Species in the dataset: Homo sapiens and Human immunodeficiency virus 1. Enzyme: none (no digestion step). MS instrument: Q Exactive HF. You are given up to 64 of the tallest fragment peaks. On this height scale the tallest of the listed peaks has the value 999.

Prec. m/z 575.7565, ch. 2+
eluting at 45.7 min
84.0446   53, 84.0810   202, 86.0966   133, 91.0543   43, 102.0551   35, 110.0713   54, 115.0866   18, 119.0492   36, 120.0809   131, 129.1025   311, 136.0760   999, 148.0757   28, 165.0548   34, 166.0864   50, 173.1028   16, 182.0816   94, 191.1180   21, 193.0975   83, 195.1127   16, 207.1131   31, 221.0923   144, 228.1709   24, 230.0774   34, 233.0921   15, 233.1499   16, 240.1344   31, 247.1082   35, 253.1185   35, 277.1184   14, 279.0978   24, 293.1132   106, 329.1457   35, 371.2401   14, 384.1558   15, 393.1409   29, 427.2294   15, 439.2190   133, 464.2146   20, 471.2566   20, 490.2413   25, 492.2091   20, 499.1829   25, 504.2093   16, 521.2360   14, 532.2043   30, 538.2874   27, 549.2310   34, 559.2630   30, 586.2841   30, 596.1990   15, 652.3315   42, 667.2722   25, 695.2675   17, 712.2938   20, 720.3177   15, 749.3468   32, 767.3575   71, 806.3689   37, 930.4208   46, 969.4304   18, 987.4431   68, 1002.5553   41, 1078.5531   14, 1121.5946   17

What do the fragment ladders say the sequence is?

Precursor m/z 575.7565, charge 2+, neutral mass 1149.498 Da.

y series, read from the C-terminus, beginning at water plus a proton (19.018):
y1 182.0816: +163.0638 = Y
y3 439.2190: +257.1374 = a gap that could be E + K, or R + T
y4 538.2874: +99.0684 = V
y5 652.3315: +114.0441 = N
y6 767.3575: +115.0260 = D
y7 930.4208: +163.0633 = Y
y8 987.4431: +57.0223 = G
Subtracting the last y ion from MH+: 163.06 = Y

b ions: N-terminus first, starting mass one proton (1.007):
b2 221.0923: +220.0850 = a gap that could be G + Y
b3 384.1558: +163.0635 = Y
b4 499.1829: +115.0271 = D
b6 712.2938: +213.1109 = a gap that could be G + R, or N + V
b8 969.4304: +257.1366 = a gap that could be E + K, or R + T
The whole peptide (MH+ - H2O) lies 163.06 above the last b ion, matching Y

The steps fix YGYDNV[gap 257.1366]Y, where a mass stands for residues that they leave open.

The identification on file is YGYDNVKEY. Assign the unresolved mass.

257.1366 = KE (calculated 257.138)
Peptide mass: 1149.498 Da (calculated).

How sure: very strong
Identified fragments: {"84.0446": "imm(E-H2O)", "84.0810": "imm(K-NH3)", "102.0551": "imm(E)", "136.0760": "imm(Y)", "182.0816": "y1+", "193.0975": "a2+", "221.0923": "b2+", "228.1709": "internal VK", "230.0774": "internal DN", "279.0978": "internal YD", "293.1132": "y2-H2O+", "329.1457": "internal DNV", "384.1558": "b3+", "393.1409": "internal YDN", "439.2190": "y3+", "471.2566": "internal NVKE", "492.2091": "internal YDNV", "499.1829": "b4+", "538.2874": "y4+", "596.1990": "b5-NH3+", "652.3315": "y5+", "695.2675": "b6-NH3+", "712.2938": "b6+", "749.3468": "y6-H2O+", "767.3575": "y6+", "930.4208": "y7+", "969.4304": "b8+", "987.4431": "y8+"}